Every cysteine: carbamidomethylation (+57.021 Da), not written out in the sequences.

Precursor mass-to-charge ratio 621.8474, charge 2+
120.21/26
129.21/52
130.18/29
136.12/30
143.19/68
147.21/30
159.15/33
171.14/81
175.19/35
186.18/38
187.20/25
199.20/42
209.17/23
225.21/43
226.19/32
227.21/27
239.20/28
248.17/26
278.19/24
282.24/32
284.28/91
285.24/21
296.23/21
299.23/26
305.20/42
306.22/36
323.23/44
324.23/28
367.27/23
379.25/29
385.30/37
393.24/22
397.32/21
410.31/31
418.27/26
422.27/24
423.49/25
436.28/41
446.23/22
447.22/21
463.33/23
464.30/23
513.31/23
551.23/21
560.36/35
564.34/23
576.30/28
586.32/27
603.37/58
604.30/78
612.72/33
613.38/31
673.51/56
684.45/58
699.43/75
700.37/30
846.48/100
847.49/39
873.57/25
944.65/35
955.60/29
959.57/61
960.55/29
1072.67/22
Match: AVILFGEQHTK, 0.99
Modifications: none
Molecular formula: C57H91N15O16
Mass error: +2.8 ppm
Explained intensity: 40%
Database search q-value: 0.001
Neutral mass: 1241.680 Da
Residues whose order the peaks leave open: G6-E7
Explained peaks:
Imm-F	120.21
y1-H2O	129.21
a2	143.19
y1	147.21
b2	171.14
y2	248.17
b3	284.28
y3-H2O	367.27
b4-H2O	379.25
y3	385.30
b4	397.32
y4	513.31
y10(2+)	586.32
precursor-H2O(2+)	612.72
y6	699.43
y6+i	700.37
y7	846.48
y7+i	847.49
y8	959.57
y8+i	960.55
y9	1072.67

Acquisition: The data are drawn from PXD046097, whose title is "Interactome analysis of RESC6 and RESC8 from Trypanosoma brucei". Organism of origin: Trypanosoma brucei. The study asks how the organizer protein RESC14 shapes protein interactions within the RNA editing substrate binding complex in Trypanosoma brucei mitochondria. RESC6 and RESC8 were TurboID-tagged in a RESC14 RNAi background, biotinylated mitochondrial proteins were pulled down with streptavidin, and the parental 29-13 cells served as the negative control. Conditions of this sample: strain: procyclic form 29-13; material: mitochondrial extract; extract: streptavidin pulldown of biotinylated proteins; genotype: RESC8-TurboID, RESC14 RNAi. enzyme=trypsin. Measured on Orbitrap Fusion Lumos (HCD). MS2 resolution: low (0.5 m/z tolerance).